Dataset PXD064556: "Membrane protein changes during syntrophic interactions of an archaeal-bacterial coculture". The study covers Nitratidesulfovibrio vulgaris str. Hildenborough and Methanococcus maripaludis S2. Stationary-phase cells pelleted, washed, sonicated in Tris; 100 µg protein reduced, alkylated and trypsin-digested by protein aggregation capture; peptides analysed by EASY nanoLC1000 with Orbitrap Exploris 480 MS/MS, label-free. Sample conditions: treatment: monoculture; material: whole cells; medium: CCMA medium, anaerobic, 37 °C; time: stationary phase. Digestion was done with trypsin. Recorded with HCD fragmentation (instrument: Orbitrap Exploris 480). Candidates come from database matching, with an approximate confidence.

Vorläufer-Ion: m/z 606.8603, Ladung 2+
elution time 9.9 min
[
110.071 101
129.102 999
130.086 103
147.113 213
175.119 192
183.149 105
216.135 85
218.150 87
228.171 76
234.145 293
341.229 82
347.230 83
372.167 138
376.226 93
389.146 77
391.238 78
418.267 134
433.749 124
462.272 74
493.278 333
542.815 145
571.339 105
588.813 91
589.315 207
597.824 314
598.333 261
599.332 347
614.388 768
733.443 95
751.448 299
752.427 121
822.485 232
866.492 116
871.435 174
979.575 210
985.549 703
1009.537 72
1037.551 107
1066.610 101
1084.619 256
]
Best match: KVYAHPVALSK
Match confidence: 0.99
PTMs: none | Formula: C57H93N15O14 | Calculated monoisotopic mass: 1211.7026 Da | Error: +2.8 ppm | Explained intensity: 77% | Backbone bonds with an ion: 9 of 10 | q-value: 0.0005 | Species: Methanococcus maripaludis | Measured neutral mass: 1211.706 Da
Peak annotations:
110.07	immonium H
129.10	y1-H2O
130.09	y1-NH3
147.11	y1
216.14	y2-H2O
228.17	b2
234.15	y2
347.23	y3
372.17	YAH internal
376.23	y7²⁺
391.24	b3
418.27	y4
433.75	b8²⁺
462.27	b4
493.28	y9²⁺
542.82	y10²⁺
571.34	a5
599.33	b5
614.39	y6
733.44	y7-H2O
751.45	y7
822.49	y8
866.49	b8
979.58	b9
985.55	y9
1066.61	b10
1084.62	y10